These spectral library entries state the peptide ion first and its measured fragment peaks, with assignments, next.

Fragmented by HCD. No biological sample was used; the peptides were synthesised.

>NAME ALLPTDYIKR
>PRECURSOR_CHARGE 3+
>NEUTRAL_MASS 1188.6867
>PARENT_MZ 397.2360
157.134=27 (a2)
171.113=3 (internal PT-28)
175.119=3 (y1)
183.149=2 (internal LP-28)
185.128=21 (b2)
199.108=3 (internal PT)
199.181=2 (internal LL-28)
211.144=2 (internal LP)
227.176=1 (internal LL)
253.191=1
280.145=3
298.168=3 (y7^3)
298.212=2 (b3)
303.214=1 (y2)
314.134=2 (internal PTD)
335.863=3 (y8^3)
389.216=2 (y6-18^2)
403.214=1
416.297=2 (y3)
437.743=4 (y7-18^2)
446.748=100 (y7^2)
462.230=2
477.197=1 (internal PTDY)
494.285=3 (y8-18^2)
503.290=31 (y8^2)
559.284=3
579.361=4 (y4)
590.281=1 (internal PTDYI)
694.388=10 (y5)
795.436=14 (y6)
805.420=2
892.489=5 (y7)
END
Certainty: very high, 99%

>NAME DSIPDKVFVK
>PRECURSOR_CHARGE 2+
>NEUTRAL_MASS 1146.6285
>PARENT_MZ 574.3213
129.102=2 (y1-18)
130.086=1 (y1-17)
143.637=1
147.113=10 (y1)
203.066=8 (b2)
246.181=3 (y2)
270.145=4
288.156=6 (a3)
298.140=41 (b3-18)
316.150=12 (b3)
341.183=1 (internal PDK)
393.251=3 (y3)
407.747=1 (y7-18^2)
416.750=52 (y7^2)
473.293=17 (y8^2)
492.319=2 (y4)
516.809=22 (y9^2)
565.318=23 (prec-18^2)
565.815=23 (prec-18^2+i)
570.505=1
578.184=1
587.317=2 (internal PDKVF)
620.414=5 (y5)
686.388=8 (internal PDKVFV)
735.439=2 (y6)
755.399=2 (b7)
814.481=2 (y7-18)
832.494=100 (y7)
902.460=4 (b8)
945.575=1 (y8)
1001.530=6 (b9)
END
Certainty: very high, 99%

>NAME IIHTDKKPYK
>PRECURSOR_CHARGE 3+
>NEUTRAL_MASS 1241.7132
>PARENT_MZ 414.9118
110.071=7 (immonium H)
129.102=15 (y1-18)
130.086=3 (y1-17)
136.076=2 (immonium Y)
147.113=6 (y1)
147.423=2
175.119=5
199.180=40 (a2)
227.175=11 (b2)
233.641=2
234.123=1
239.114=4 (internal HT)
251.151=5 (internal IH)
257.756=1
261.123=3 (internal PY)
268.165=3 (y4^2)
272.172=3
282.168=6
293.134=2
305.669=4
307.132=2
307.633=2
310.176=3 (y2)
314.695=4
323.208=3
323.699=9 (y5-17^2)
325.635=2
327.167=1
332.213=46 (y5^2)
333.519=3
336.130=2 (internal HTD-18)
336.877=1
339.132=1
339.523=11 (y8^3)
339.633=3
340.131=2
354.140=7 (internal HTD)
354.706=2 (b6^2)
355.659=3
356.160=3
362.211=1
364.235=8 (b3)
369.224=13
377.217=7 (y9^3)
387.195=3
387.658=4
388.159=5
389.727=1 (y6^2)
392.865=5
393.199=7
393.225=2
393.553=14
405.210=1
405.373=1
405.951=1
407.229=22 (y3)
408.909=17 (prec-18^3)
409.211=2
409.963=2
418.754=5 (b7^2)
431.243=1 (y7-18^2)
431.747=2
435.727=4
440.249=9 (y7^2)
444.733=7
460.239=1
463.584=3
466.277=17
467.222=3 (internal IHTD)
482.234=2 (internal HTDK)
482.756=1
484.217=2
490.769=9
499.774=45 (y8-18^2)
501.272=2
508.780=100 (y8^2)
517.312=2 (y4-18)
535.323=6 (y4)
547.315=2
548.214=2
548.811=3 (b9^2)
549.313=3 (b9^2+i)
556.317=16 (y9-18^2)
562.298=3 (b5-18)
563.331=4
564.333=4
565.322=39 (y9^2)
580.309=24 (b5)
610.335=5
650.264=2
663.421=2 (y5)
677.255=9
678.260=12
708.403=2 (b6)
775.313=2
778.447=2 (y6)
861.482=2 (y7-18)
871.457=1
879.492=8 (y7)
888.462=2
END
Certainty: very high, 99%

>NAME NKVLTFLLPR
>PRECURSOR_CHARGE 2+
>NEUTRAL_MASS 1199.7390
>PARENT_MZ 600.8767
120.081=1 (immonium F)
129.102=18
147.113=2
147.415=1
175.119=2 (y1)
183.149=1
184.108=3
198.124=5
209.092=9
225.135=6 (b2-18)
226.118=26 (b2-17)
243.116=2
243.145=44 (b2)
244.166=1
246.145=2
255.145=1 (y2-17)
256.166=2
260.197=1
272.172=16 (y2)
307.177=3
312.155=2
314.219=2 (a3)
324.203=12 (b3-18)
325.187=5 (b3-17)
340.150=6
340.186=1
342.213=58 (b3)
356.229=2
359.228=2
369.250=3
374.229=9
385.255=11 (y3)
425.241=3
430.769=3
438.273=2 (b4-17)
453.235=3
455.298=21 (b4)
470.258=1
498.340=11 (y4)
512.284=2
538.333=3 (b5-18)
543.855=10 (y9^2)
548.847=7
556.346=9 (b5)
568.340=1
568.824=2
583.358=7
584.351=2
591.339=2
591.820=2
591.872=9 (prec-18^2)
592.308=2
592.365=42 (prec-17^2)
592.818=5
645.408=20 (y5)
703.415=5 (b6)
729.446=1
746.456=45 (y6)
763.741=1
816.498=7 (b7)
859.540=100 (y7)
929.581=10 (b8)
940.597=1 (y8-18)
958.608=77 (y8)
END
Certainty: very high, 99%

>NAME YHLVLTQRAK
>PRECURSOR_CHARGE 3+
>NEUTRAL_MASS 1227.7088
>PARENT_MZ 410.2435
110.071=6 (immonium H)
120.081=1
129.102=5 (y1-18)
130.087=4 (y1-17)
136.076=35 (immonium Y)
147.113=5 (y1)
166.061=13
180.102=2
185.165=20 (internal LV-28)
213.160=16 (internal LV)
218.150=2 (y2)
223.156=3 (internal HL-28)
228.113=4
243.147=5 (y4-17^2)
251.150=8 (internal HL)
251.658=2 (y4^2)
257.139=1
273.135=18 (a2)
284.103=20
293.177=2 (y5-18^2)
299.689=2
301.129=73 (b2)
302.182=12 (y5^2)
326.244=1 (internal LVL)
332.209=1
341.208=4
349.720=2 (y6-18^2)
349.886=7
350.219=9 (internal HLV)
355.889=99 (y9^3)
358.724=20 (y6^2)
364.210=2 (b6^2)
374.216=1
374.251=7 (y3)
377.730=1
378.213=3
384.556=4
392.561=1
392.894=2
395.567=2
398.237=2
398.565=19
399.228=3
399.259=3
399.756=2
404.240=29 (prec-18^3)
404.572=31 (prec-17^3)
408.259=24 (y7^2)
414.213=24 (b3)
415.708=1
424.757=1
429.705=3
439.230=1
455.795=7 (y8-18^2)
459.268=1
460.277=2
463.304=2 (internal HLVL)
464.800=100 (y8^2)
467.273=1
469.283=4
475.263=2
484.300=3 (y4-18)
485.284=7 (y4-17)
486.248=1
497.773=1 (b8-17^2)
502.310=27 (y4)
506.290=4 (b8^2)
513.282=25 (b4)
524.326=3 (y9-18^2)
527.807=2
533.291=3 (b9-17^2)
533.330=48 (y9^2)
541.809=6 (b9^2)
550.815=7
558.336=4
585.347=4 (y5-18)
586.330=4 (y5-17)
588.345=2
598.370=2 (a5)
603.358=37 (y5)
626.366=11 (b5)
687.415=2
698.433=2 (y6-18)
699.417=2 (y6-17)
709.402=1 (b6-18)
711.453=1
716.442=29 (y6)
782.489=2
800.498=3
815.510=8 (y7)
928.593=1 (y8)
END
Certainty: very high, 99%